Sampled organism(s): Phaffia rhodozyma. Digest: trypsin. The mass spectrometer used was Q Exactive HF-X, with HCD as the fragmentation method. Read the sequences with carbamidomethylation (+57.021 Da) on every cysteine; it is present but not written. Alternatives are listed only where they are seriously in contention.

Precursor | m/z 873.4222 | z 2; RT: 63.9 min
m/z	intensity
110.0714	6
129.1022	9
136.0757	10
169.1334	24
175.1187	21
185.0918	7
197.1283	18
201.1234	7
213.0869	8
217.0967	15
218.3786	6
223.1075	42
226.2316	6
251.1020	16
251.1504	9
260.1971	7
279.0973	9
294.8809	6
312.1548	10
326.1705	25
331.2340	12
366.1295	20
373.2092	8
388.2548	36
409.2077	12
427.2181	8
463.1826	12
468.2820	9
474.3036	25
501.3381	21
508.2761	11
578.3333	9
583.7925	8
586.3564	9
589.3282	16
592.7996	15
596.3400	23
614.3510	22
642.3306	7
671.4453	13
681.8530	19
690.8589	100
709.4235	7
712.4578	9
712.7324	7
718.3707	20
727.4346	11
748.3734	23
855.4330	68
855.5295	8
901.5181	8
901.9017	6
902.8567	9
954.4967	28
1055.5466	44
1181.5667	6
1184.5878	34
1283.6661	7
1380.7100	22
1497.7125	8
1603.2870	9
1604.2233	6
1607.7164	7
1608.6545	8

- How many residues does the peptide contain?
  Length: 15 residues.

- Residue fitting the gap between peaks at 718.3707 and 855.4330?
  Here the gap is 137.0623, a match for histidine (H) with its residue mass of 137.0589.

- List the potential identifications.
  #1 SYDPVETVHEDSVLR	0.99

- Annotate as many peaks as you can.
  * 175.1187 = y1
* 474.3036 = y4
* 589.3282 = y5
* 718.3707 = y6
* 855.4330 = y7
* 954.4967 = y8
* 1055.5466 = y9
* 1184.5878 = y10
* 592.7996 = y10^2+
* 1283.6661 = y11
* 642.3306 = y11^2+
* 1380.7100 = y12
* 690.8589 = y12^2+
* 748.3734 = y13^2+
* 251.1020 = b2
* 366.1295 = b3
* 463.1826 = b4
* 583.7925 = y10-H2O^2+
* 681.8530 = y12-H2O^2+
* 223.1075 = a2
* 169.1334 = int PV-CO
* 185.0918 = int DP-CO
* 197.1283 = int PV
* 201.1234 = int TV
* 213.0869 = int DP
* 279.0973 = int YD
* 312.1548 = int DPV
* 326.1705 = int PVE
* 427.2181 = int PVET
* 110.0714 = imm(H)
* 136.0757 = imm(Y)